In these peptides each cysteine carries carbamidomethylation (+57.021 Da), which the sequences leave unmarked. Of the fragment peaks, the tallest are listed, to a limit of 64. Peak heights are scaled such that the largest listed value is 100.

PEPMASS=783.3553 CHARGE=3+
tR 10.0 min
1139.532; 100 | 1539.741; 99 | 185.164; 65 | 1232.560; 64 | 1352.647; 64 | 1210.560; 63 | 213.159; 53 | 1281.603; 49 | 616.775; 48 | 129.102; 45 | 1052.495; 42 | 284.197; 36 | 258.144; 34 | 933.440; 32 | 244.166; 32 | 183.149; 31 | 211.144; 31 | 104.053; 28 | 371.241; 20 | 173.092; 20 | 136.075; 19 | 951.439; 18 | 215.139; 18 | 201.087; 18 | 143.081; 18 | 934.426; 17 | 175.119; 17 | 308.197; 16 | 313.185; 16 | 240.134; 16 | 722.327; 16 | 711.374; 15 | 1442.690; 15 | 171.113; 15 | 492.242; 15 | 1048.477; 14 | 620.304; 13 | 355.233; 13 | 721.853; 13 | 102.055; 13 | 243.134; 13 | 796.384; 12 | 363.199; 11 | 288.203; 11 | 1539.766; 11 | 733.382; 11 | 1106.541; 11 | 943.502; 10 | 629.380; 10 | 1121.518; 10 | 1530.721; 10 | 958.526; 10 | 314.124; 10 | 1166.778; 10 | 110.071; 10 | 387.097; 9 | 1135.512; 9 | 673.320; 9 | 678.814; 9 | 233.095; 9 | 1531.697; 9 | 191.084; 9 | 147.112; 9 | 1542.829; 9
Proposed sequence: IEQCDYPPLPSDHYSEELR [high]
Modifications: only the fixed ones | Chemical formula: C102H150N26O36S | Calculated monoisotopic mass: 2347.0427 Da | Matched intensity: 29% | Bond coverage: 11 of 18 | Precursor neutral mass: 2347.044 Da | Order taken from the database: I1-E2, Q3-Y6, Y14-E17
Ion assignments:
| m/z | ion |
|---|---|
| 175.119 | y1 |
| 288.203 | y2 |
| 796.384 | y6 |
| 933.440 | y7 |
| 1048.477 | y8 |
| 1135.512 | y9 |
| 1232.560 | y10 |
| 616.775 | y10++ |
| 673.320 | y11++ |
| 1442.690 | y12 |
| 721.853 | y12++ |
| 1539.741 | y13 |
| 243.134 | b2 |
| 215.139 | a2 |
| 308.197 | PPL internal |
| 102.055 | imm E |
| 110.071 | imm H |
| 136.075 | imm Y |

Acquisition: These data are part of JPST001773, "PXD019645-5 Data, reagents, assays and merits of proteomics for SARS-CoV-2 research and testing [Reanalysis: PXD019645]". Protein digestion was performed with trypsin. Acquisition instrument: Orbitrap Fusion Lumos.